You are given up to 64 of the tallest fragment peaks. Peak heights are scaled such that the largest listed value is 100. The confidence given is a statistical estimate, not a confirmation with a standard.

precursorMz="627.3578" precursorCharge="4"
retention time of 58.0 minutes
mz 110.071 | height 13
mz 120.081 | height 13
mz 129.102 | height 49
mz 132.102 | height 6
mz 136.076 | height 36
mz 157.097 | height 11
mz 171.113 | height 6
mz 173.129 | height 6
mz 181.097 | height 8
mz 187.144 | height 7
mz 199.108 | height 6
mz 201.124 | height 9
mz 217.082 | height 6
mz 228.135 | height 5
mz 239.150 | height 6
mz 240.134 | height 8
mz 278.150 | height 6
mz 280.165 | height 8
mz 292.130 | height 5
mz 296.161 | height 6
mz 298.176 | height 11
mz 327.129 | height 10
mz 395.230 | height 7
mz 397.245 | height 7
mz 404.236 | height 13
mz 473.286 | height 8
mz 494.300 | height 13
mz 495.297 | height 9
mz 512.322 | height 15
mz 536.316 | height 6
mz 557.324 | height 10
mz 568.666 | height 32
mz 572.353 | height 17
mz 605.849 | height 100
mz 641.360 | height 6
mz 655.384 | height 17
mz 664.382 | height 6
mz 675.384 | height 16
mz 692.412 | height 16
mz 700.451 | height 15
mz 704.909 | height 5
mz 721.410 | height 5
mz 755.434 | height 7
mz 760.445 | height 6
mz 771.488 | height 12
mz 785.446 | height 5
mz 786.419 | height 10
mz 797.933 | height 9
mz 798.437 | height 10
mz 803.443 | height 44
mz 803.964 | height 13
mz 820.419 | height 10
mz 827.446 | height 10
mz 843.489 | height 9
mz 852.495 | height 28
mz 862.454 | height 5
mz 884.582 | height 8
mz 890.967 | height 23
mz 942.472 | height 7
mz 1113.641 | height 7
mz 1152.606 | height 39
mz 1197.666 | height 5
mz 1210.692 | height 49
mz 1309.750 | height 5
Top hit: KVGINYQPPTVVPGGDLAKVQRAV
P(correct): 0.99
Also possible: none
Calculated mass: 2505.4067 Da
Precursor error: -1.9 ppm
Matched intensity: 67%
Cleavages seen: 12 of 23
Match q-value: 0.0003
Observed mass: 2505.402 Da
Order not shown by the fragments: K1-N5, P9-V11, G14-L17, R22-V24
Peak identities: 605.849 y12 2+, 1210.692 y12, 803.443 b7, 136.076 Y immonium, 568.666 y17 3+, 852.495 y17 2+, 572.353 y5, 655.384 y13 2+, 675.384 b6, 700.451 y6, 512.322 b5, 494.300 int PPTVV, 404.236 y12 3+, 803.964 y16 2+, 771.488 y7, 298.176 int PTV, 786.419 b7-NH3, 557.324 y11 2+, 327.129 int PGGD, 201.124 int TV, 843.489 y17-H2O 2+, 495.297 b5-NH3, 473.286 y4, 280.165 int PTV-H2O, 181.097 int PT-H2O, 395.230 int PPTV, 1113.641 y11, 397.245 int PTVV, 536.316 y16 3+, 199.108 int PT, 278.150 int PPT-H2O, 296.161 int PPT, 173.129 int TV-CO, 171.113 y2-H2O, 228.135 int IN, 292.130 int YQ, 1197.666 b11, 1309.750 y13, 721.410 b21 3+
Probable second peptide in the scan: VGESVQKPLDYYRVNL (3+, m/z 627.34): 132.102 y1, 157.097 b2, 664.382 y5, 827.446 y6, 942.472 y7, 1152.606 y9

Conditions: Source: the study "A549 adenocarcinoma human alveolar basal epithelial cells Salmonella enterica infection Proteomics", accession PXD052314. Species listed for the study: Escherichia coli and Homo sapiens. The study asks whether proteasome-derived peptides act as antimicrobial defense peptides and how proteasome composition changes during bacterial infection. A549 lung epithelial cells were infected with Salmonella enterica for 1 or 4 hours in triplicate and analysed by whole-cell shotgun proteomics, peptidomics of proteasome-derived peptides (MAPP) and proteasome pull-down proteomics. Sample details: strain: A549; material: cells. Protease: none. Fragment spectra were generated by HCD and measured on Orbitrap Exploris 480.